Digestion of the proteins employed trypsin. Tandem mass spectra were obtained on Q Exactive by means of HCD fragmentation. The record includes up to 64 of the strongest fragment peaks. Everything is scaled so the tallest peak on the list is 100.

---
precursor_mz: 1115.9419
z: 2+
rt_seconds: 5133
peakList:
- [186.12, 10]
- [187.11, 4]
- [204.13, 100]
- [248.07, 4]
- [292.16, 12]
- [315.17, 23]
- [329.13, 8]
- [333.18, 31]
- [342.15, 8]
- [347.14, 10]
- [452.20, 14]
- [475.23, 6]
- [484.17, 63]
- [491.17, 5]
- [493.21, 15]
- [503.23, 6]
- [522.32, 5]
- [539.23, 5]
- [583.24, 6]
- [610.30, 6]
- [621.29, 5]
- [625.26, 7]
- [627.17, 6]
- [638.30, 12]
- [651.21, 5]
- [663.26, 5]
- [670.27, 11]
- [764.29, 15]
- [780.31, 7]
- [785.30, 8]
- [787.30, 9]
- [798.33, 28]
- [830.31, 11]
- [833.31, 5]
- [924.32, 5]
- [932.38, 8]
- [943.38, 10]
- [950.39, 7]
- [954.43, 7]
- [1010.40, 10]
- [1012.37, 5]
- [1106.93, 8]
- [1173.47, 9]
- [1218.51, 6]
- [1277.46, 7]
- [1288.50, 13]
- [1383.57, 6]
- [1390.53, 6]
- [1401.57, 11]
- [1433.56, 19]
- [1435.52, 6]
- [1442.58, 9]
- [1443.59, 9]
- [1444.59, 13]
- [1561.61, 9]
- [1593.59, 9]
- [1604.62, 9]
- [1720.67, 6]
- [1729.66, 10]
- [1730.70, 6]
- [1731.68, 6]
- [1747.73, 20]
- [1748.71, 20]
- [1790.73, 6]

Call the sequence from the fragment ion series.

At charge 2+, a precursor m/z of 1115.9419 gives a neutral mass of 2229.869 Da.

The y series goes from the C-terminus, and its starting value is water plus a proton (19.018):
y2 204.13: +185.11 = a mass that would fit G + K
y3 333.18: +129.05 = E
y4 484.17: +150.99 = C(+47.98)
y5 583.24: +99.07 = V
y6 670.27: +87.03 = S
y7 830.31: +160.04 = C(+57.02)
y8 943.38: +113.07 = L/I
y(n) 1433.56: +490.18 = a stretch of undetermined residues
y(n) 1593.59: +160.03 = C(+57.02)
Whole peptide (MH+) minus the last y ion: 637.29 = a stretch of undetermined residues

The b ladder begins at 1.007 (a proton) and is read from the N-terminus:
b2 292.16: +291.15 = a mass that would fit K + Y
b3 452.20: +160.04 = C(+57.02)
b4 539.23: +87.03 = S
b5 638.30: +99.07 = V
b6 798.33: +160.03 = C(+57.02)
b8 1010.40: +212.07 = a mass that would fit D + P
b9 1173.47: +163.07 = Y
b10 1288.50: +115.03 = D
b11 1401.57: +113.07 = L/I
b12 1561.61: +160.04 = C(+57.02)
b14 1747.73: +186.12 = a mass that would fit S + V

What the steps support is <gap 291.15>C[+57.0215]SVC[+57.0215]<gap 212.07>YDLC[+57.0215]SVC[+47.9847]E<gap 185.11>; they leave the rest open. I and L are not distinguished.

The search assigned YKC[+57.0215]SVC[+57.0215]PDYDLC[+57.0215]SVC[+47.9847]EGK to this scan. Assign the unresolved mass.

291.15 Da is YK, whose residues add up to 291.158.
212.07 Da is PD, whose residues add up to 212.080.
185.11 Da is GK, whose residues add up to 185.116.
Whole peptide: calculated 2229.869 Da, measured 2229.869.

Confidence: fairly confident, 90%
Explained peaks:
204.13 → y2
333.18 → y3
484.17 → y4
583.24 → y5
670.27 → y6
830.31 → y7
943.38 → y8
1433.56 → y12
1593.59 → y13
292.16 → b2
452.20 → b3
539.23 → b4
638.30 → b5
798.33 → b6
1010.40 → b8
1173.47 → b9
1288.50 → b10
1401.57 → b11
1561.61 → b12
1747.73 → b14
186.12 → y2-H2O
187.11 → y2-NH3
315.17 → y3-H2O
780.31 → b6-H2O
1383.57 → b11-H2O
610.30 → a5
1106.93 → prec-H2O²⁺
248.07 → internal C[+57.0215]S
329.13 → internal C[+57.0215]SV-H2O
347.14 → internal C[+57.0215]SV
475.23 → internal KC[+57.0215]SV
764.29 → internal PDYDLC[+57.0215]